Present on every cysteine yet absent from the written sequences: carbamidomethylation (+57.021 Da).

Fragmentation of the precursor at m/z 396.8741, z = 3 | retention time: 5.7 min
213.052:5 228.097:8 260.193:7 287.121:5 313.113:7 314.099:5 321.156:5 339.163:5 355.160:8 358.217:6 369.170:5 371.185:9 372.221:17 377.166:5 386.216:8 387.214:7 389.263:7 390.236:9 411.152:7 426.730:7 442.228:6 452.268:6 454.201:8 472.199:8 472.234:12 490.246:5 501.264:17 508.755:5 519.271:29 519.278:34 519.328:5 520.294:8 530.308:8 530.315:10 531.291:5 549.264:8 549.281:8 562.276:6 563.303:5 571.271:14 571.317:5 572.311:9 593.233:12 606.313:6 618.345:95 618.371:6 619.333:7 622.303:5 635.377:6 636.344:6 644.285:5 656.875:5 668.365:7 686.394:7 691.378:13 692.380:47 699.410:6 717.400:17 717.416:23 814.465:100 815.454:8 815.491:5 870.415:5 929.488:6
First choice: TASDPVVEKDK
Conf.: secure, 99%
Modified residues: none; Mass error: -2.4 ppm; Cleavages seen: 6 of 10; Protein match: Chaperone protein DnaK (dnaK, P20442); Protein positions: 76-86; Species: Caulobacter vibrioides; Observed mass: 1187.600 Da; Order not shown by the fragments: T1-S3, K9-K11
Peak labels:
213.052 5 unknown
228.097 8 unknown
260.193 7 unknown
287.121 5 unknown
313.113 7 unknown
314.099 5 unknown
321.156 5 unknown
339.163 5 unknown
355.160 8 unknown
358.217 6 unknown
369.170 5 unknown
371.185 9 unknown
372.221 17 y3-H2O+
377.166 5 unknown
386.216 8 unknown
387.214 7 unknown
389.263 7 unknown
390.236 9 y3+
411.152 7 unknown
426.730 7 unknown
442.228 6 unknown
452.268 6 unknown
454.201 8 b5-H2O+
472.199 8 b5+
472.234 12 unknown
490.246 5 unknown
501.264 17 y4-H2O+
508.755 5 unknown
519.271 29 unknown
519.278 34 y4+
519.328 5 unknown
520.294 8 unknown
530.308 8 unknown
530.315 10 unknown
531.291 5 unknown
549.264 8 unknown
549.281 8 unknown
562.276 6 unknown
563.303 5 unknown
571.271 14 b6+
571.317 5 unknown
572.311 9 unknown
593.233 12 unknown
606.313 6 unknown
618.345 95 y5+
618.371 6 unknown
619.333 7 unknown
622.303 5 unknown
635.377 6 unknown
636.344 6 unknown
644.285 5 unknown
656.875 5 unknown
668.365 7 int PVVEKD
686.394 7 unknown
691.378 13 unknown
692.380 47 unknown
699.410 6 y6-H2O+
717.400 17 unknown
717.416 23 y6+
814.465 100 y7+
815.454 8 unknown
815.491 5 unknown
870.415 5 unknown
929.488 6 y8+

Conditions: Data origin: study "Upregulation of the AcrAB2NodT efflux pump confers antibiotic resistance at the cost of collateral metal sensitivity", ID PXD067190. The sample originates from Caulobacter vibrioides. Conditions of this sample: material: whole cells (total protein fraction). The digest was prepared with trypsin. Measurements were performed with timsTOF Pro as the instrument.